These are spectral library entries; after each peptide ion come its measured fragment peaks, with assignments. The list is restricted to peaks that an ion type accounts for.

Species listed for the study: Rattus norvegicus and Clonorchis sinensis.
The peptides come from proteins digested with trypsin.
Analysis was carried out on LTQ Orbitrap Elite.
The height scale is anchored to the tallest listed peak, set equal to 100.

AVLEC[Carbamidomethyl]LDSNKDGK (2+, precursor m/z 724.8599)
#1 102.055: 7 (Imm-E)
#2 129.102: 45 (y1-H2O)
#3 130.086: 10 (y1-NH3)
#4 133.043: 23 (Imm-C(cam))
#5 143.118: 100 (a2)
#6 147.113: 13 (y1)
#7 171.113: 77 (b2)
#8 204.134: 24 (y2)
#9 284.197: 12 (b3)
#10 319.161: 22 (y3)
#11 385.151: 8 (internal LEC[Carbamidomethyl]-H2O)
#12 389.150: 12 (internal C[Carbamidomethyl]LD)
#13 403.168: 14 (internal LEC[Carbamidomethyl])
#14 429.245: 5 (y4-H2O)
#15 447.258: 19 (y4)
#16 561.297: 6 (y5)
#17 648.333: 19 (y6)
#18 763.356: 13 (y7)
#19 876.438: 8 (y8)
#20 1036.472: 10 (y9)
#21 1165.504: 5 (y10)
Match confidence: very strong

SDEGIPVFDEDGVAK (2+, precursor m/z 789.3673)
#1 102.054: 19 (Imm-E)
#2 120.080: 41 (Imm-F)
#3 129.101: 32 (y1-H2O)
#4 147.112: 22 (y1)
#5 175.070: 44 (a2)
#6 185.055: 16 (b2-H2O)
#7 201.123: 18 (y2-NH3)
#8 203.065: 100 (b2)
#9 218.151: 26 (y2)
#10 284.088: 14 (internal DEG-H2O)
#11 302.096: 48 (internal DEG)
#12 314.095: 22 (b3-H2O)
#13 332.105: 31 (b3)
#14 344.196: 30 (internal PVF)
#15 371.117: 26 (b4-H2O)
#16 374.239: 31 (y4)
#17 389.128: 51 (b4)
#18 459.224: 37 (internal PVFD)
#19 489.259: 18 (y5)
#20 507.169: 14 (internal FDED)
#21 588.263: 13 (internal PVFDE)
#22 703.292: 13 (internal PVFDED)
#23 880.398: 26 (y8)
#24 1076.521: 26 (y10)
Match confidence: very strong